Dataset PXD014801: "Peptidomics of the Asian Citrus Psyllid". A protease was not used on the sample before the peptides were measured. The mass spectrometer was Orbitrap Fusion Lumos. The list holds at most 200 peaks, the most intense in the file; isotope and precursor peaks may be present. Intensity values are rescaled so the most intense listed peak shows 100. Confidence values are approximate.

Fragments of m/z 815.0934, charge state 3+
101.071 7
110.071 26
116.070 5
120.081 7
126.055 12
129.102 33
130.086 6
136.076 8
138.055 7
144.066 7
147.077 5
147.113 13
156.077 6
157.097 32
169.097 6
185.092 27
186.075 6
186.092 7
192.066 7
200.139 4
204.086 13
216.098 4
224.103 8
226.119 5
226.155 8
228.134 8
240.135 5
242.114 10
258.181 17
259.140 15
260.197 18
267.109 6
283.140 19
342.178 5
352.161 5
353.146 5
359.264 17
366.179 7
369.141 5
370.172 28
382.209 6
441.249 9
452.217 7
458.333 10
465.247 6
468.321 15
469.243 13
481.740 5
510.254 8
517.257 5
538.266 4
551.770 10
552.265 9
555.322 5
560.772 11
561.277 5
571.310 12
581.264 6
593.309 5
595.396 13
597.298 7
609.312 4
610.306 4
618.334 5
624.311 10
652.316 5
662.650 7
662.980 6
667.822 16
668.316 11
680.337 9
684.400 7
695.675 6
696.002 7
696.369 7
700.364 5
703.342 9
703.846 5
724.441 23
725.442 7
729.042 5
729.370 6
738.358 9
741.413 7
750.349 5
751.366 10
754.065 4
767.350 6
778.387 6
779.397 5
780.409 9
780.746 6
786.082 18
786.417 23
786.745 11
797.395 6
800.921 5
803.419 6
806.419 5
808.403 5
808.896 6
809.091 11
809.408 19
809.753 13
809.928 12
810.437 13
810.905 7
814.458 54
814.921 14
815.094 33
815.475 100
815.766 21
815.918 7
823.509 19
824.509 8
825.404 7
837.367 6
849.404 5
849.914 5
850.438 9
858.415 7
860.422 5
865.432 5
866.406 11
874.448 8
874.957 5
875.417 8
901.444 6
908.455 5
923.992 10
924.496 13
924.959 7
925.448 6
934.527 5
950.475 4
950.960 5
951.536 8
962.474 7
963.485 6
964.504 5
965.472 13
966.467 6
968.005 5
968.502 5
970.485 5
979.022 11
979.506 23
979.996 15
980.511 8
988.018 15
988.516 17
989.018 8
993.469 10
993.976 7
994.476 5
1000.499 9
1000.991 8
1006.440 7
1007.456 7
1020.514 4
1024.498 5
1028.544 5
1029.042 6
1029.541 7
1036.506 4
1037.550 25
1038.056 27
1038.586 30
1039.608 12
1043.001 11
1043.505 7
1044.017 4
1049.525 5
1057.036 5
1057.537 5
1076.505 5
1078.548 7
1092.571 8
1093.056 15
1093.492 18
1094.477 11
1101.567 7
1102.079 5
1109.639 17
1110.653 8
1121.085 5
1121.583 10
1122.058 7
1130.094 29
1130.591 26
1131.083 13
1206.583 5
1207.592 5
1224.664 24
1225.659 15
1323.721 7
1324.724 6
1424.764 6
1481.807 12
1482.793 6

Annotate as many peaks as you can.
815.094 parent^3 | 129.102 y1-H2O | 157.097 a2 | 1038.586 y9 | 1130.094 y21^2 | 370.172 b4 | 1038.056 y19^2 M+1 | 185.092 b2 | 110.071 H immonium | 1130.591 y21^2 M+1 | 1037.550 y19^2 | 1224.664 y11 | 786.417 y22^3 M+1 | 724.441 y6 | 979.506 y18-NH3^2 | 283.140 int(PGQ) | 823.509 y7 | 809.408 parent-NH3^3 | 786.082 y22^3 | 260.197 y2 | 359.264 y3 | 988.516 y18^2 M+1 | 1109.639 y10 | 667.822 b13^2 | 988.018 y18^2 | 1093.056 y20-NH3^2 | 1225.659 y11 M+1 | 147.113 y1 | 469.243 b5 | 810.437 y15^2 M+1 | 595.396 y5 | 924.496 y17^2 M+1 | 809.928 y15^2 | 1481.807 y14 | 786.745 y22^3 M+2 | 809.091 parent-H2O^3 | 560.772 b11^2 | 979.022 y18-H2O^2 | 1043.001 b20^2 | 242.114 b3 | 458.333 y4 | 993.469 b19^2 | 551.770 b11-H2O^2 | 923.992 y17^2 | 1121.583 y21-NH3^2 | 703.342 b14^2 | 738.358 b15-NH3^2 | 552.265 b11-NH3^2 | 441.249 a5 | 228.134 int(QV) | 224.103 b3-H2O | 510.254 b10^2 | 824.509 y7 M+1 | 874.448 y16^2 | 1092.571 y20-H2O^2 | 989.018 y18^2 M+2 | 825.404 b8 | 1043.505 b20^2 M+1 | 924.959 b18^2 | 725.442 y6 M+1 | 1101.567 y20^2 | 962.474 b9 | 741.413 y14^2 | 452.217 b5-NH3 | 993.976 b19^2 M+1 | 597.298 b6 | 696.369 b7 | 366.179 int(VEH) | 1323.721 y12 | 1029.541 y19-H2O^2 M+2 | 101.071 Q immonium | 1029.042 y19-H2O^2 M+1 | 130.086 y1-NH3 | 963.485 b9 M+1 | 267.109 int(EH) | 465.247 int(VEHV) | 1424.764 y13 | 1324.724 y12 M+1 | 382.209 int(PGQV) | 561.277 b11^2 M+1 | 865.432 y16-H2O^2 | 874.957 y16^2 M+1 | 1028.544 y19-H2O^2 | 352.161 b4-H2O | 555.322 y10^2 | 703.846 b14^2 M+1 | 934.527 y8-NH3 | 342.178 a4 | 800.921 y15-H2O^2 | 994.476 b19^2 M+2 | 481.740 b9^2 | 353.146 b4-NH3 | 860.422 b17^2 | 1121.085 y21-H2O^2 | 200.139 int(QV-CO) | 216.098 int(SQ) | 610.306 b12^2

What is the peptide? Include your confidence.
SPGQVQVEHGTVDASQVEHVVLK, very strong, 98%